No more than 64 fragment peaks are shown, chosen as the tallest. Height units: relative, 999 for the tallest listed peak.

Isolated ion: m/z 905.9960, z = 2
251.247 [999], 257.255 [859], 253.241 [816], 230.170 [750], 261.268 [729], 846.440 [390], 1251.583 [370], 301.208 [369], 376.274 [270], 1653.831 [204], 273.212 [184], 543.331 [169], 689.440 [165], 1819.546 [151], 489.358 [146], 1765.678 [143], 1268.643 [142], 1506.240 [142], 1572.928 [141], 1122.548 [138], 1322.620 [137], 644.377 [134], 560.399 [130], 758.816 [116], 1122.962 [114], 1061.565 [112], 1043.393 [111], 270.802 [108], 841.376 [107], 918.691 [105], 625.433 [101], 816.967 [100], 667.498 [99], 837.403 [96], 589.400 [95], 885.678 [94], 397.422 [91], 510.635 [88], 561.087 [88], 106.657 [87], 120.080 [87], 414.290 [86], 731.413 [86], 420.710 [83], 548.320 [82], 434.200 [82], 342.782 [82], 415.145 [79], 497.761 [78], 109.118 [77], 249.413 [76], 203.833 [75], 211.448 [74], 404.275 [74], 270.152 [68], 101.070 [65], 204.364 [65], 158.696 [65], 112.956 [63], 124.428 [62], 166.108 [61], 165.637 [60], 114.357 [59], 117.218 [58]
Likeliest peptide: (+229.16)-ALETSDFEEAIK(+229.16), 99%
Mods: a TMT 6/10/11-plex tag on the N-terminus and a TMT 6/10/11-plex tag on K12 | Error: +0.5 ppm | Intensity explained: 34% | Protein's organism: Mytilus galloprovincialis | Measured neutral mass: 1809.977 Da | Order not shown by the fragments: F7-E8
Fragment annotation: 120.080 (imm F); 230.170 (whole tag); 273.212 (a1); 301.208 (b1); 376.274 (y1); 414.290 (b2); 489.358 (y2); 543.331 (b3); 560.399 (y3); 644.377 (b4); 689.440 (y4); 731.413 (b5); 846.440 (b6); 1122.548 (b8); 1251.583 (b9); 1268.643 (y9); 1322.620 (b10)

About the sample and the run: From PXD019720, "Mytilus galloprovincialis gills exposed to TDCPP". Biological source: Mytilus galloprovincialis. Sample conditions: run type: fraction series; material: gills; mixed conditions: control, solvent control (acetone) and TDCPP 10 µg/L at 7 and 28 days; extract: high pH reversed-phase peptide fraction; fraction: fraction 3. Cleavage enzyme: trypsin. The peptides were measured on LTQ Orbitrap Elite.